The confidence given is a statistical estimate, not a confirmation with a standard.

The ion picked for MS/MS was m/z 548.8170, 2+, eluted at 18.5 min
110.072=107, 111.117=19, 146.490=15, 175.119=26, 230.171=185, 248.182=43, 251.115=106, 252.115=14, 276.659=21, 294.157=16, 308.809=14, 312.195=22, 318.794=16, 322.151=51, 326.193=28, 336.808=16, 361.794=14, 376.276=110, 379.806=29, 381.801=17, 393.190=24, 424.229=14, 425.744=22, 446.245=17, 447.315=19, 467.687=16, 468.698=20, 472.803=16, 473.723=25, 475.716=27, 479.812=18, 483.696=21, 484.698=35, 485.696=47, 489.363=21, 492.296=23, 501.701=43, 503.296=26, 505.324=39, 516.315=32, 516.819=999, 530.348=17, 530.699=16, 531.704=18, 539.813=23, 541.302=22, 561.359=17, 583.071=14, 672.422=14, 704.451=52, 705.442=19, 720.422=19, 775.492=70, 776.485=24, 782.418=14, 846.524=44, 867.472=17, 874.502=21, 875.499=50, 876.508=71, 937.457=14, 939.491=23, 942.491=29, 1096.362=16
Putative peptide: [+42.0106]-AHAASQLK[+229.1629]
Certainty: 99%
Not ruled out: none in contention
Modifications: acetylation on the N-terminus and a TMT 6/10/11-plex tag on K8; Chemical formula: C45[13C]4H82N13[15N]O14; Theoretical neutral mass: 1095.6239 Da; Bonds covered: 6 of 7; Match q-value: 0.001; From protein: Brain-specific ankyrin-G (ANK3, Q9WUD7); Species: Mus musculus; Precursor neutral mass: 1095.619 Da; Stretches of unproven order: S5-Q6
Annotation: H immonium 110.072, intact tag 230.171, b2 251.115, a3 294.157, b3 322.151, y1 376.276, b4 393.190, y2 489.363, y7++ 492.296, prec-H2O++ 539.813, y4 704.451, y5 775.492, y6 846.524

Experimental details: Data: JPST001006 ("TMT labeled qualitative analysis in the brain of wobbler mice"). The origin of the sample is Mus musculus. Sample conditions: material: brain; tmt mix: wobbler and wild type; fraction: 5. The proteins underwent trypsin digestion. Mass spectrometer used: Q Exactive.